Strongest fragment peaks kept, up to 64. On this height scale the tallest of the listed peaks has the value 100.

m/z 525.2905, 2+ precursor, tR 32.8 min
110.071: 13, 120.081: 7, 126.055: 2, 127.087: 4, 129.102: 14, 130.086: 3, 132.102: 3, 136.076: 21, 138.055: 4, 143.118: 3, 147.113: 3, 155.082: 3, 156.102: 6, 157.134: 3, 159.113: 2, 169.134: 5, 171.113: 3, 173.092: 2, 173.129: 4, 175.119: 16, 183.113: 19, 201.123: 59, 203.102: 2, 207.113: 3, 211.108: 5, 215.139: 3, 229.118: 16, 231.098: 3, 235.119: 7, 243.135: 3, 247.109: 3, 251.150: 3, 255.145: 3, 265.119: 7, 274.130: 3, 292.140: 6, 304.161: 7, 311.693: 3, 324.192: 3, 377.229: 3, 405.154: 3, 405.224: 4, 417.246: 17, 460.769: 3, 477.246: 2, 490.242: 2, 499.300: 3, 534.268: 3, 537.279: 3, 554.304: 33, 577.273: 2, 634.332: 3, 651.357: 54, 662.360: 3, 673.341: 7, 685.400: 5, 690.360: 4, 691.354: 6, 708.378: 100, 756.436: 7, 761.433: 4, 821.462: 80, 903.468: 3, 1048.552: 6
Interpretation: EVLGPHLER (0.99)
Chemical formula: C46H76N14O14
Precursor error: -0.1 ppm
Explained intensity: 72%
Backbone bonds with an ion: 8 of 8
Source protein: Torsin-3A (TOR3A, Q9H497)
Residues: 246-254
Organism: Homo sapiens
Observed mass: 1048.566 Da
Residues the ladder does not order: none
Peak identities: 110.07 is immonium H, 127.09 is int(GP-CO), 143.12 is int(LG-CO), 155.08 is int(GP), 171.11 is int(LG), 175.12 is y_1, 201.12 is a_2, 211.11 is b_2-H2O, 215.14 is int(LE-CO), 229.12 is b_2, 235.12 is int(PH), 243.14 is int(LE), 251.15 is int(HL), 292.14 is int(GPH), 304.16 is y_2, 324.19 is b_3-H2O, 405.22 is int(LGPH), 417.25 is y_3, 460.77 is y_8²⁺, 477.25 is int(PHLE), 537.28 is y_4-NH3, 554.30 is y_4, 634.33 is y_5-NH3, 651.36 is y_5, 691.35 is y_6-NH3, 708.38 is y_6, 821.46 is y_7

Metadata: Origin (species): Homo sapiens. The workflow contained no protease digestion step. Data were collected on orbitrap.